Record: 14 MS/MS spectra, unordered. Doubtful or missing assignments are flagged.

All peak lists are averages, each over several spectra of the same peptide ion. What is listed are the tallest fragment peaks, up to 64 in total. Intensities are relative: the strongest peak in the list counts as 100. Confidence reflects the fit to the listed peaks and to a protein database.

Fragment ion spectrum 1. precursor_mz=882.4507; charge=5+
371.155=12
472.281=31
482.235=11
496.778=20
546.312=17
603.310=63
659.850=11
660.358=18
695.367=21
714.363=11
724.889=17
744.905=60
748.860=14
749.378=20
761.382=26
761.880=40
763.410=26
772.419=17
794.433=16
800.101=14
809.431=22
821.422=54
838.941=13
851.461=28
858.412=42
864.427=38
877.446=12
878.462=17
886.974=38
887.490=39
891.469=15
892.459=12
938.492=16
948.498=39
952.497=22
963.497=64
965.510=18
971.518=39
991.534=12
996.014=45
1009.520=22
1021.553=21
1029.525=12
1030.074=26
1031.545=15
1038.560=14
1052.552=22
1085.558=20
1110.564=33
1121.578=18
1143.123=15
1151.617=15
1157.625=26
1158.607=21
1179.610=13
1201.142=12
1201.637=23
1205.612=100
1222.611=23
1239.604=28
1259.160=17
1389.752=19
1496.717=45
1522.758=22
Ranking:
1) GEIHAAGLDVFEQEPLSVDSPLLSMANVVALPHIGSATHETR	very high
Mods: none
Calculated monoisotopic mass: 4407.2169 Da
Order taken from the database: G1-D9, Q13-E14, P15-D19, P21-L22, P32-I34, G35-S36, A37-R42
Peak annotations: y(11) 1205.61, b(10) 963.50, y(11)++ 603.31, y(14)++ 744.91, b(14) 1496.72, y(19)++ 996.01, y(8) 858.41, y(17)++ isotope 887.49, y(17)++ 886.97, b(9) 864.43, b(11) 1110.56, y(16)++ 851.46, b(12) 1239.60, y(22)++ 1157.63, y(23)++ isotope 1201.64, y(20)++ 1052.55, y(18)++ 952.50, y(13)++ 695.37, y(13) 1389.75, y(12)++ isotope 660.36, y(17)-NH3++ 878.46, y(15)++ 794.43, b(14)++ 748.86, y(23)++ 1201.14, y(12)++ 659.85, y(6) 714.36

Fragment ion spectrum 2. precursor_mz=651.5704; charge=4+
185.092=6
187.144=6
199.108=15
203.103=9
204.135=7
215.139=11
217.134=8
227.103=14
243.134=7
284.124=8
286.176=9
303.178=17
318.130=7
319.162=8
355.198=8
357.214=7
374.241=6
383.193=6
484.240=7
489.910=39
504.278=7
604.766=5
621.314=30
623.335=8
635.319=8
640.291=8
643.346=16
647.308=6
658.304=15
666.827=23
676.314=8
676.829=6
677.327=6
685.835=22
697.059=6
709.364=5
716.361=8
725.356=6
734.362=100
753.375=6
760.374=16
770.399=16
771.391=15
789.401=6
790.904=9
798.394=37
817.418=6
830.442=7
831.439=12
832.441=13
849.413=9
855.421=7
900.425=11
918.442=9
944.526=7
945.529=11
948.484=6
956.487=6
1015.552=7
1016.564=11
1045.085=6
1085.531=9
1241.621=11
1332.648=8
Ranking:
1) FRPSYFPFTEPSAEVNVMGKN(+0.98)GK	high
Mods: deamidation on N21
Calculated monoisotopic mass: 2602.2526 Da
Order taken from the database: F1-F6, P7-V17, G19-K20, G22-K23
Peak annotations: b(6) 798.39, a(6) 770.40, a(6) isotope 771.39, y(3) 319.16, y(6) 635.32, y(5) 504.28, PSAEV internal 484.24, y(2) 204.14, precursor-NH3++++ 647.31

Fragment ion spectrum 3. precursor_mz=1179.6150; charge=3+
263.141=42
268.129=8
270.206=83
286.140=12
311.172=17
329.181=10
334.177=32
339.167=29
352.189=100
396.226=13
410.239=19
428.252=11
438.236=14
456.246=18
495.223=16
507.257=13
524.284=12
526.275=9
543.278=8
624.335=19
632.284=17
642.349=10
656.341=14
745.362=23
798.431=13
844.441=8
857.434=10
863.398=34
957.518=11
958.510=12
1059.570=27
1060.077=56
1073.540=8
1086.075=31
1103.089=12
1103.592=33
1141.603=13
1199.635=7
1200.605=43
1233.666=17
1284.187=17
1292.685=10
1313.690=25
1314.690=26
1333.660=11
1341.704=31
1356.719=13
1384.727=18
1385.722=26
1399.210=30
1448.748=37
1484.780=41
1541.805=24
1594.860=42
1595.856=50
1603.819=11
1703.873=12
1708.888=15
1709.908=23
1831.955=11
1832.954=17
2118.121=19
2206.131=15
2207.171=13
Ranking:
1) EVGAVSVVDNTFLSPALQN(+0.98)PLALGADLVLHSC(+57.02)TK	high
Mods: deamidation on N19 and carbamidomethylation on C32
Calculated monoisotopic mass: 3535.8232 Da
Order taken from the database: E1-G3, A4-V5, V8-N10, F12-L13, P15-Q18, P20-L21, G24-D26, S31-K34
Peak annotations: y(20)++ 1060.08, y(15) isotope 1595.86, y(11) 1200.61, y(15) 1594.86, y(21)++ 1103.59, b(4)-H2O 339.17, y(13) isotope 1385.72, y(12) isotope 1314.69, y(12) 1313.69, y(6) 745.36, y(16) 1709.91, b(7)-H2O 624.34, PALQ internal 410.24, b(5) 456.25, y(13) 1384.73, y(24)++ 1284.19, y(23)++ 1233.67, y(5) 632.28, y(4) 495.22, y(21) 2206.13, b(5)-H2O 438.24, y(8) isotope 958.51, b(3) 286.14, y(8) 957.52, a(5) 428.25, b(7) 642.35, b(6) 543.28, y(7) 844.44, b(3)-H2O 268.13

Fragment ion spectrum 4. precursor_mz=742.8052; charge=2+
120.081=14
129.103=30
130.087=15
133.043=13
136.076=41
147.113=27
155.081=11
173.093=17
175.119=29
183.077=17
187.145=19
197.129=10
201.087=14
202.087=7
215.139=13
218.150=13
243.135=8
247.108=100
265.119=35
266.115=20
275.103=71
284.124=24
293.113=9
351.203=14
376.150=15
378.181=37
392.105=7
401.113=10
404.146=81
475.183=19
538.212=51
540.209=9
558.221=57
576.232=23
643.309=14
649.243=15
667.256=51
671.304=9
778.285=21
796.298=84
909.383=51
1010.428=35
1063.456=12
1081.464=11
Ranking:
1) E(-18.01)YEATLEEC(+57.02)C(+57.02)AK	very high
Mods: cyclisation to pyroglutamate on E1, carbamidomethylation on C9 and carbamidomethylation on C10
Calculated monoisotopic mass: 1483.5959 Da
Order taken from the database: E1-Y2
Peak annotations: a(2) 247.11, y(6) 796.30, b(3) 404.15, b(2) 275.10, b(5)-H2O 558.22, y(4) 538.21, y(7) 909.38, y(5) 667.26, Imm-Y 136.08, y(3) 378.18, YE-CO internal 265.12, y(8) 1010.43, y(1)-H2O 129.10, y(1) 147.11, b(5) 576.23, y(6)-H2O 778.29, TL-CO internal 187.15, b(4) 475.18, EA-H2O internal 183.08, AT internal 173.09, a(3) 376.15, y(1)-NH3 130.09, y(5)-H2O 649.24, EA internal 201.09, TL internal 215.14, y(2) 218.15, Imm-C(cam) 133.04, y(9)-H2O 1063.46, y(9) 1081.46, AT-H2O internal 155.08, TL-H2O internal 197.13, b(6)-H2O 671.30, YE internal 293.11, LE internal 243.14, C(+57.02)C(+57.02)A internal 392.11

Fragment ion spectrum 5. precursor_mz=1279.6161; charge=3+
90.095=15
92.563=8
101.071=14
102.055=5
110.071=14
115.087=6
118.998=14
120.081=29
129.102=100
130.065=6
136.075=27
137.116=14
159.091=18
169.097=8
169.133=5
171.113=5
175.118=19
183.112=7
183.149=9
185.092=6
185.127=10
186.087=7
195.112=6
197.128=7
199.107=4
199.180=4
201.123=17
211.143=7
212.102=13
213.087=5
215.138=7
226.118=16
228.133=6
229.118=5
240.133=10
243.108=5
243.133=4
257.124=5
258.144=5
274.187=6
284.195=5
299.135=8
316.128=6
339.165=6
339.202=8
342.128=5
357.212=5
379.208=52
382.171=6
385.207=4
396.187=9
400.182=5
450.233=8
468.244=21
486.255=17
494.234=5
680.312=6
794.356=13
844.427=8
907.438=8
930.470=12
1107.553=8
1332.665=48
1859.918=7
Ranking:
1) EVKEWLECSAGQFNQIDPNSTKPQSLINWDGFR	high
Mods: none
Calculated monoisotopic mass: 3835.8264 Da
Order taken from the database: E1-V2, W5-D17, P18-K22, P23-Q24, S25-L26, G31-F32
Peak annotations: y(3) 379.21, y(11) 1332.67, Imm-F 120.08, b(4)-H2O 468.24, y(1) 175.12, Imm-W 159.09, b(4) 486.26, a(2) 201.12, Imm-Q 101.07, y(6) 794.36, y(16)++ 930.47, PNS internal 299.14, b(3)-H2O 339.20, y(7) 907.44, y(9) 1107.55, y(16) 1859.92, y(5) 680.31, PNST internal 400.18, b(3) 357.21, a(1) 102.06, y(4) 494.23, AGQ internal 257.12, b(2) 229.12

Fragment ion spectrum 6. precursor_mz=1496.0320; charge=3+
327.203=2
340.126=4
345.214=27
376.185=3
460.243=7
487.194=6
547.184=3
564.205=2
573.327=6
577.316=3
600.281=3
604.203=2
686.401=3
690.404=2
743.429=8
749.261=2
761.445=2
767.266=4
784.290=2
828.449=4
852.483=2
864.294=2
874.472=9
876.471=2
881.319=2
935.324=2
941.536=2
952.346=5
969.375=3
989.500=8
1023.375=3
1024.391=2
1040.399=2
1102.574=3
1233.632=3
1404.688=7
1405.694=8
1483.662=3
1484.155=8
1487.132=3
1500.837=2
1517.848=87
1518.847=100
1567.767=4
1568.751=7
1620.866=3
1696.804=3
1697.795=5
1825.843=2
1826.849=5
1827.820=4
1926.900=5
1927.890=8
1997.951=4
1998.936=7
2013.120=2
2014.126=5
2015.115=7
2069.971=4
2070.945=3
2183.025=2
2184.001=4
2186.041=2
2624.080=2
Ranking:
1) GGDGNYGYNAATEEYGNM(+15.99)IDM(+15.99)GILDPTKVTRSALQYAASVAGL	low
Peak annotations: b(10)-NH3 952.35, b(8)-NH3 767.27, b(11)-NH3 1023.38, b(6)-NH3 547.18, b(10) 969.38, b(6) 564.21, b(11) 1040.40, b(8) 784.29, b(7)-NH3 604.20, b(11)-NH3 isotope 1024.39, b(9)-NH3 881.32

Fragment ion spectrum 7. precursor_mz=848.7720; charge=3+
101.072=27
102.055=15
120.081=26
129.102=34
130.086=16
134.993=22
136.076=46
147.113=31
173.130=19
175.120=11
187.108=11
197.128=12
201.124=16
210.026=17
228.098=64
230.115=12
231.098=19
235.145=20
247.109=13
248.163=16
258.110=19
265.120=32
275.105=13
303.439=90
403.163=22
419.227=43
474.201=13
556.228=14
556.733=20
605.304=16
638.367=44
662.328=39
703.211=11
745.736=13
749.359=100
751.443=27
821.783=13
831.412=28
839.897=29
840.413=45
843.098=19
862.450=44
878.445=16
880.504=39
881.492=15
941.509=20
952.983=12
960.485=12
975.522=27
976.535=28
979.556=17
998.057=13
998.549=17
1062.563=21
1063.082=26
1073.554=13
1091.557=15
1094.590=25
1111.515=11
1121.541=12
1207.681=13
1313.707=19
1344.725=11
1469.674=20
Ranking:
1) EYQELM(+15.99)NTKLALDVEIATYRK	very high
Mods: oxidation on M6
Calculated monoisotopic mass: 2543.2941 Da
Order taken from the database: E1-Q3, M6-A11, A17-Y19
Peak annotations: Imm-Y 136.08, y(5) 638.37, y(7) 880.50, y(1)-H2O 129.10, a(2) 265.12, y(1) 147.11, y(6) 751.44, Imm-Q 101.07, y(18)++ isotope 1063.08, y(9) 1094.59, b(3)-H2O 403.16, y(18)++ 1062.56, y(16)++ 941.51, precursor-NH3+++ 843.10, y(8) 979.56, y(17)++ isotope 998.55, y(1)-NH3 130.09, a(1) 102.06, y(7) isotope 881.49, y(10) 1207.68, b(2)-H2O 275.11, y(17)++ 998.06, b(19)++ 1121.54

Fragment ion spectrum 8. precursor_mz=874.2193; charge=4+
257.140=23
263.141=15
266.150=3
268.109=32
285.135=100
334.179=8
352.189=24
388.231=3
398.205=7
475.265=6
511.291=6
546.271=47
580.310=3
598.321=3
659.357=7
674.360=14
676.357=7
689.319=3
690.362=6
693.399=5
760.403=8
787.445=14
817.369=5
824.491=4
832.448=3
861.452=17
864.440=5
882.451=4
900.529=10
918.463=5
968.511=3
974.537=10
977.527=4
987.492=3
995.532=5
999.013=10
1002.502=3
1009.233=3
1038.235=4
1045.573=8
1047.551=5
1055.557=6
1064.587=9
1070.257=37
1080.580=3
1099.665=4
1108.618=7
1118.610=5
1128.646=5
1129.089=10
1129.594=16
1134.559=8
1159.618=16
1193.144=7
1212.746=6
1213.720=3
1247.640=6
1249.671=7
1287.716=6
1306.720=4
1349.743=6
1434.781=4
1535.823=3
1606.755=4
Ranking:
1) FHPSVN(+0.98)LSILKFLGFEQTFKNALTTLPMGGGK	high
2) FHPSVNLSILKFLGFEQ(+0.98)TFKNALTTLPMGGGK	very low
Same sequence; the site is what is uncertain.
Mods: deamidation on N6
Calculated monoisotopic mass: 3492.8479 Da
Order taken from the database: F1-H2, S4-L7, S8-I9, G14-F15, P27-K32
Peak annotations (top candidate): b(2) 285.14, y(6) 546.27, a(2) 257.14, y(9) 861.45, y(12) 1159.62, y(21)++ isotope 1129.59, y(10) 974.54, y(19)++ 999.01, y(21)++ 1129.09, y(11) 1045.57, y(8) 760.40, y(22)++ 1193.14, y(23)++ 1249.67, y(7) 659.36, y(20)++ 1055.56, y(25)++ 1349.74, y(13) 1287.72, y(29)+++ 1038.24, y(14) 1434.78, y(12)++ 580.31, y(17)+++ 598.32, y(16)++ 832.45, y(15) 1535.82

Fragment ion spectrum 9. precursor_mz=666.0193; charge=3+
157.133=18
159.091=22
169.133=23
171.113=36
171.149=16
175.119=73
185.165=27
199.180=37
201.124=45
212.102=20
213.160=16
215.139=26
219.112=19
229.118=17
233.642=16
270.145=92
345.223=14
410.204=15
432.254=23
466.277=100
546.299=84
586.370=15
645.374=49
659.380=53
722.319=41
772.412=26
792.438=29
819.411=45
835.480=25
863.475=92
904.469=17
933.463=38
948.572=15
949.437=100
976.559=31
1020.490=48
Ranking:
1) FRIIDFALSNC(+57.02)INSGIR	very high
Mods: carbamidomethylation on C11
Calculated monoisotopic mass: 1995.0360 Da
Order taken from the database: F1-D5, G15-I16
Peak annotations: b(7) 863.48, y(5) 546.30, y(1) 175.12, y(6) 659.38, b(5) 645.37, y(9) 1020.49, LS internal 201.12, y(7) 819.41, y(8) 933.46, GI internal 171.11, b(8) 976.56, b(6) 792.44, a(7) 835.48, y(4) 432.25, FA internal 219.11, ID internal 229.12, y(7)++ 410.20, a(8) 948.57, y(3) 345.22

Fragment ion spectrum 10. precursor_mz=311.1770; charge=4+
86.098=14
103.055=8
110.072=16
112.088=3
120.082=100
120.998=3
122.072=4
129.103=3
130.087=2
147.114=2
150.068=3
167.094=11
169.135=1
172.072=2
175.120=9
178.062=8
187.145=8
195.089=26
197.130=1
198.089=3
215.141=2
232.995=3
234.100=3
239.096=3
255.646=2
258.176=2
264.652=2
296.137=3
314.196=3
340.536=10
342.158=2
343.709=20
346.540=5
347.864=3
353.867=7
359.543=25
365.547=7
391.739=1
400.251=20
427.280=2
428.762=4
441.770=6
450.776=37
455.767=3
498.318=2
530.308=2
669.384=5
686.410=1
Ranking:
1) FGHTLGNALRR	very high
Mods: none
Calculated monoisotopic mass: 1240.6789 Da
Order taken from the database: G6-N7, A8-R10
Peak annotations: Imm-F 120.08, y(8)++ 450.78, GH internal 195.09, y(6)++ 343.71, y(7)++ 400.25, Imm-H 110.07, Imm-L/I 86.10, GH-CO internal 167.09, y(1) 175.12, TL-CO internal 187.15, y(10)+++ 365.55, y(8)-H2O++ 441.77, y(6)-NH3 669.38, y(9)+++ 346.54, y(2)-NH3 314.20, Imm-R-NH3 112.09, GHT internal 296.14, b(3) 342.16, y(4)-NH3 498.32, y(3)-NH3 427.28, y(4)++ 258.18, GN internal 172.07, TL internal 215.14, y(6) 686.41, y(7)-NH3++ 391.74, TL-H2O internal 197.13

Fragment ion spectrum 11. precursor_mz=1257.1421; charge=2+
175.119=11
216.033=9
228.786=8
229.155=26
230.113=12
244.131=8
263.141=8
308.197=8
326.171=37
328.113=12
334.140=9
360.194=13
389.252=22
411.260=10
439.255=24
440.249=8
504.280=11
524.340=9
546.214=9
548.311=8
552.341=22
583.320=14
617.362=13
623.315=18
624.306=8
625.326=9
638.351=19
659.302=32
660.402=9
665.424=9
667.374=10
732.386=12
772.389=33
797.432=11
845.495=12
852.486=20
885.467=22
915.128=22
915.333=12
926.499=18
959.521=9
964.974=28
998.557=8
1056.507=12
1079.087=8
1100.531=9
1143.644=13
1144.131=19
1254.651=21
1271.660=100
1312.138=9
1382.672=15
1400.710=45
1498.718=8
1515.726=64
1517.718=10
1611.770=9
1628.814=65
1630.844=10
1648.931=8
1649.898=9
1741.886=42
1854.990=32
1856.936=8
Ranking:
1) FADPDILLLDEPTNNLDIDTIR	very high
Mods: none
Calculated monoisotopic mass: 2512.2697 Da
Order taken from the database: F1-D3, P4-D5, P12-N14, N15-L16, T20-I21
Peak annotations: y(11) 1271.66, y(14) 1628.81, y(13) 1515.73, y(12) 1400.71, y(15) 1741.89, PDI internal 326.17, b(7) 772.39, y(16) 1854.99, b(6) 659.30, PDIL internal 439.26, b(8) 885.47, y(3) 389.25, PDILL internal 552.34, y(11)-NH3 1254.65, y(12)-H2O 1382.67, y(5) 617.36, y(6) 732.39, DPD internal 328.11, y(4) 504.28, y(1) 175.12, b(5) 546.21, y(8) 959.52, PDILLL internal 665.42, y(14)-NH3 1611.77, b(3) 334.14, y(13)-NH3 1498.72, b(9) 998.56

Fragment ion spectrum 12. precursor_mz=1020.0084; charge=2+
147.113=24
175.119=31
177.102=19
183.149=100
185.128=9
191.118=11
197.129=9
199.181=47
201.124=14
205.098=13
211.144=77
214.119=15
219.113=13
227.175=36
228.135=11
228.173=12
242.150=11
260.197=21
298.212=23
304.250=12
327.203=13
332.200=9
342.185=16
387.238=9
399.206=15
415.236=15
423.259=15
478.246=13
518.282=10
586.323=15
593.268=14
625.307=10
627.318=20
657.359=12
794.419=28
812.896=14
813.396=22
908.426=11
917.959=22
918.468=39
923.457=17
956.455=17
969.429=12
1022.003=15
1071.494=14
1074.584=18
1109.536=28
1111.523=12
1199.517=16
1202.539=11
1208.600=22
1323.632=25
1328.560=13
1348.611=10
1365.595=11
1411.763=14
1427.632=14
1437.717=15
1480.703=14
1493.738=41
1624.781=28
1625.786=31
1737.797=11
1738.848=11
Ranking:
1) GFPIMGLDVWEHAYYLK	very high
Mods: none
Calculated monoisotopic mass: 2038.0023 Da
Order taken from the database: G1-F2, P3-I4, G6-L7
Peak annotations: y(12) 1493.74, y(15)++ isotope 918.47, y(13) isotope 1625.79, y(6) 794.42, y(8) 1109.54, y(13) 1624.78, y(10) 1323.63, y(1) 147.11, y(15)++ 917.96, b(8)-H2O 813.40, y(9) 1208.60, y(2) 260.20, PIMGLD internal 627.32, a(2) 177.10, y(7) 923.46, PIM internal 342.19, y(4) 586.32, b(4) 415.24, y(3) 423.26, PIMG internal 399.21, y(13)++ 812.90, b(2) 205.10, y(5) 657.36, a(4) 387.24

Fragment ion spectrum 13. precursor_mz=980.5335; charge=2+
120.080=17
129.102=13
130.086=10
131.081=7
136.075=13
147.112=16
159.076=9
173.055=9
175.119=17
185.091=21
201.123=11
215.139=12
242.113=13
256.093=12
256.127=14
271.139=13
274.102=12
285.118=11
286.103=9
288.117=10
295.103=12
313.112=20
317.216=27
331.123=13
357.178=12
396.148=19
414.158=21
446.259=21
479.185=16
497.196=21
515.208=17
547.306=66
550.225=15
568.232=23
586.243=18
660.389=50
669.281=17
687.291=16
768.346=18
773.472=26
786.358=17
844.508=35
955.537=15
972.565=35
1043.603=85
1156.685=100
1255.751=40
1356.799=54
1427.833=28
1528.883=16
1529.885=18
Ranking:
1) GDGTTTATVLAQAIITEGLK	very high
Mods: none
Calculated monoisotopic mass: 1959.0524 Da
Order taken from the database: G1-D2, G3-T4, G18-L19
Peak annotations: y(11) 1156.69, y(10) 1043.60, y(5) 547.31, y(13) 1356.80, y(6) 660.39, y(12) 1255.75, y(9) 972.57, y(8) 844.51, y(14) 1427.83, y(3) 317.22, y(7) 773.47, b(5)-H2O 414.16, y(4) 446.26, b(4)-H2O 313.11, b(7)-H2O 586.24, y(15) isotope 1529.89, b(6)-H2O 515.21, b(9)-H2O 786.36, y(15) 1528.88, y(1) 147.11, b(8)-H2O 687.29, y(9)-NH3 955.54, b(4) 331.12, AQA internal 271.14, y(1)-H2O 129.10, DGT internal 274.10, IT internal 215.14, DGT-H2O internal 256.09, TV internal 201.12, TEG internal 288.12, y(1)-NH3 130.09, b(2) 173.06, GT internal 159.08, GT-CO internal 131.08

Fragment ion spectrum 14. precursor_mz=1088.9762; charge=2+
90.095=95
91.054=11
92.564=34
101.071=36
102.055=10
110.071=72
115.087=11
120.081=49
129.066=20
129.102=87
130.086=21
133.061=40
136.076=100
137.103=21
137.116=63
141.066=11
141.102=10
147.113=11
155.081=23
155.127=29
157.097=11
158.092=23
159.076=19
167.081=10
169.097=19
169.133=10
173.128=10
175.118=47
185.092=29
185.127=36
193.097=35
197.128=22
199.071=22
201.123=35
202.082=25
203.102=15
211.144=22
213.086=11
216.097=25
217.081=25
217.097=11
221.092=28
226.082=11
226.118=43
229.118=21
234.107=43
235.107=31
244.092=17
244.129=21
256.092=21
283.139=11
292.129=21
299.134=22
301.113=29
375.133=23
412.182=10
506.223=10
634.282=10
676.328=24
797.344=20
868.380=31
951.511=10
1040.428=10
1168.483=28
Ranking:
1) GAN(+0.98)FDKYAGQDIVSNASCTTN	high
Mods: deamidation on N3
Calculated monoisotopic mass: 2175.9379 Da
Order taken from the database: G1-A2, F4-K6, G9-D11, I12-T19
Peak annotations: Imm-Y 136.08, Imm-F 120.08, y(2) 234.11, y(1) 133.06, a(2) 101.07, b(8) 868.38, GQD internal 301.11, b(11) 1168.48, y(2)-NH3 217.08, a(3) 216.10, YAG internal 292.13, b(7) 797.34, b(2) 129.07, b(3) 244.09, b(3)-H2O 226.08, b(6) 634.28, N(+0.98)FDK internal 506.22

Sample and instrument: The analysed material came from Escherichia coli. Method used for fragmentation: HCD.